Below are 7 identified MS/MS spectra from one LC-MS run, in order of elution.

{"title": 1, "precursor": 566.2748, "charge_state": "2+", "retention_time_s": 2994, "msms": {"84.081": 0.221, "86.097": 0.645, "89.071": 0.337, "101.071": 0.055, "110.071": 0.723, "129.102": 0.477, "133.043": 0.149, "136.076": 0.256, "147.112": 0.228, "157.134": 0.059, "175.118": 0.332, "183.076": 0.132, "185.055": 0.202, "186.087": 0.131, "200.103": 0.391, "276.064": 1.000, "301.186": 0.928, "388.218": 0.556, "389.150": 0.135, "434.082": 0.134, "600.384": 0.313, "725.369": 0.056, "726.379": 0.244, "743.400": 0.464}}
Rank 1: C[+57.0215]DIQQVSPGK, firm, 99%
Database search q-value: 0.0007 | Organism: Pseudomonas putida
Ion assignments: {"147.112": "y1", "301.186": "y3", "388.218": "y4", "743.400": "y7", "276.064": "b2", "389.150": "b3", "129.102": "y1-H2O", "726.379": "y7-NH3", "133.043": "a1", "84.081": "imm. K-NH3", "86.097": "imm. L/I", "101.071": "imm. Q"}

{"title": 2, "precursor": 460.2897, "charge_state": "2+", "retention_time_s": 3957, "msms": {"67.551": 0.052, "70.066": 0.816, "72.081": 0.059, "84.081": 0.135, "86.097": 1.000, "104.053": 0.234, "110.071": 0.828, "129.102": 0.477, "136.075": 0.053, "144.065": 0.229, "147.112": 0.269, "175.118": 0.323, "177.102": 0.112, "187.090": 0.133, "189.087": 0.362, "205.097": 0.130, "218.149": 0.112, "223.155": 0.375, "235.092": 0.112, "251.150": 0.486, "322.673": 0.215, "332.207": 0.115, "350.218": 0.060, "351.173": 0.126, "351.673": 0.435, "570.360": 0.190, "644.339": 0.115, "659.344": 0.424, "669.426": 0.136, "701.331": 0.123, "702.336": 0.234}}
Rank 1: HLVPAALAK, firm, 98%
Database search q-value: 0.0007 | Organism: Pseudomonas putida
Ion assignments: {"147.112": "y1", "218.149": "y2", "570.360": "y6", "669.426": "y7", "251.150": "b2", "350.218": "b3", "129.102": "y1-H2O", "332.207": "b3-H2O", "223.155": "a2", "70.066": "imm. P", "72.081": "imm. V", "84.081": "imm. K-NH3", "86.097": "imm. L/I", "110.071": "imm. H"}

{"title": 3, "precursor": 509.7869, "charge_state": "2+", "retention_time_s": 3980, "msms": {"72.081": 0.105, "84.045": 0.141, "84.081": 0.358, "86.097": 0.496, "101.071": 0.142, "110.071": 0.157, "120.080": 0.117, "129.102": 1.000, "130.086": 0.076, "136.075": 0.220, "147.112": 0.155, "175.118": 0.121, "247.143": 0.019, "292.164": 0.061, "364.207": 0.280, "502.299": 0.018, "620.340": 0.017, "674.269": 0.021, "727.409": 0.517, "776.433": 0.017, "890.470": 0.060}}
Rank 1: KYPQVLDR, firm, 99%
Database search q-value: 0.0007 | Organism: Pseudomonas putida
Ion assignments: {"175.118": "y1", "502.299": "y4", "727.409": "y6", "364.207": "y6^2", "890.470": "y7", "292.164": "b2", "72.081": "imm. V", "84.045": "imm. Q-NH3", "84.081": "imm. K-NH3", "86.097": "imm. L/I", "101.071": "imm. Q", "136.075": "imm. Y"}

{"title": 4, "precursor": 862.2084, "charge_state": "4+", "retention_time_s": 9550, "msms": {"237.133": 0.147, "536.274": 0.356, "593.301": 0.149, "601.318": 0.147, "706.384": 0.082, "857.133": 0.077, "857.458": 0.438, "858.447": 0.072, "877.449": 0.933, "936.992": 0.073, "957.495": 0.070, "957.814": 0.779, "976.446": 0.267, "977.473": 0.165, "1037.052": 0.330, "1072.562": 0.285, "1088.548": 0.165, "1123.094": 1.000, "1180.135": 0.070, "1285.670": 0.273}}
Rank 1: HVEAVGLGNPNITATVEGDKIILKGEVASQEEK, good, 90%
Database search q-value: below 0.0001 | Organism: Pseudomonas putida
Ion assignments: {"976.446": "y9", "936.992": "y17^2", "1037.052": "y19^2", "1072.562": "y20^2", "1123.094": "y21^2", "857.133": "y24^3", "237.133": "b2", "536.274": "b5", "593.301": "b6", "706.384": "b7", "877.449": "b9", "1088.548": "b11", "601.318": "b12^2"}

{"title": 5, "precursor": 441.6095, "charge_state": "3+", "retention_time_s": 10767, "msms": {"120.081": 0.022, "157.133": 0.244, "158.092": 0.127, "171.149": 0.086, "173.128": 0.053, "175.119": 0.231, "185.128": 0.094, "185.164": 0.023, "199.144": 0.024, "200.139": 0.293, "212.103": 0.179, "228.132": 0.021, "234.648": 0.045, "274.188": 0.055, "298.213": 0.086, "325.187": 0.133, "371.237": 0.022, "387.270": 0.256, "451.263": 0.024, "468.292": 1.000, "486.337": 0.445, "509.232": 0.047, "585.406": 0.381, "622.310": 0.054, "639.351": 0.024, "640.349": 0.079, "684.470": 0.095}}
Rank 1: NIGPSGLVVVIVR, firm, 99%
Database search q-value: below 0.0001 | Organism: Pseudomonas putida
Ion assignments: {"175.119": "y1", "274.188": "y2", "387.270": "y3", "486.337": "y4", "585.406": "y5", "684.470": "y6", "228.132": "b2", "639.351": "b7", "158.092": "y1-NH3", "509.232": "b6-NH3", "622.310": "b7-NH3", "200.139": "a2", "171.149": "VV-CO internal", "199.144": "VV internal", "298.213": "VVV internal"}

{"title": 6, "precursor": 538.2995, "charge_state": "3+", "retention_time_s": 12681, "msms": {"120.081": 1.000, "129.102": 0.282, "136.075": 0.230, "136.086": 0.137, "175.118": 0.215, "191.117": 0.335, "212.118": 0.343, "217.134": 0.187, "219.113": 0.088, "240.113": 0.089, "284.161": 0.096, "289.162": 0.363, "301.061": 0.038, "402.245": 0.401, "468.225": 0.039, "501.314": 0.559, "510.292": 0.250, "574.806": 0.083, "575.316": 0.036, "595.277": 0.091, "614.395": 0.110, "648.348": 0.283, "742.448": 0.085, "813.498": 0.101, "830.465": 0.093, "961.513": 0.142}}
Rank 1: AFGDAPAGLAQLVIGGR, firm, 99%
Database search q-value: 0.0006 | Organism: Pseudomonas putida
Ion assignments: {"175.118": "y1", "289.162": "y3", "402.245": "y4", "501.314": "y5", "614.395": "y6", "742.448": "y7", "813.498": "y8", "219.113": "b2", "191.117": "a2", "120.081": "imm. F"}

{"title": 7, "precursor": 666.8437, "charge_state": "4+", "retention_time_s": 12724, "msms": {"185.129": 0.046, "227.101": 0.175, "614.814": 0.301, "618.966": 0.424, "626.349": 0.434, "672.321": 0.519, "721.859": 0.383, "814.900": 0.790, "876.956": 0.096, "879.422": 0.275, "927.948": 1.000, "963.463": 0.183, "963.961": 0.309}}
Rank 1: LALEQAIAPEWVDQVFEEHRQR, good, 90%
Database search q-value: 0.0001 | Organism: Pseudomonas putida
Ion assignments: {"614.814": "y9^2", "672.321": "y10^2", "721.859": "y11^2", "814.900": "y12^2", "879.422": "y13^2", "927.948": "y14^2", "618.966": "y14^3", "963.463": "y15^2", "185.129": "b2", "626.349": "b6", "227.101": "PE internal", "963.961": "y15^2+i"}

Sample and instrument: Species: Pseudomonas putida KT2440. Sample conditions: strain: PaW85 (KT2440 isogenic); material: whole cells; genotype: rluA deletion; medium: M9 glucose + casamino acids; time: mid-log phase. Proteins were digested with trypsin. The measurements were made on LTQ Orbitrap XL.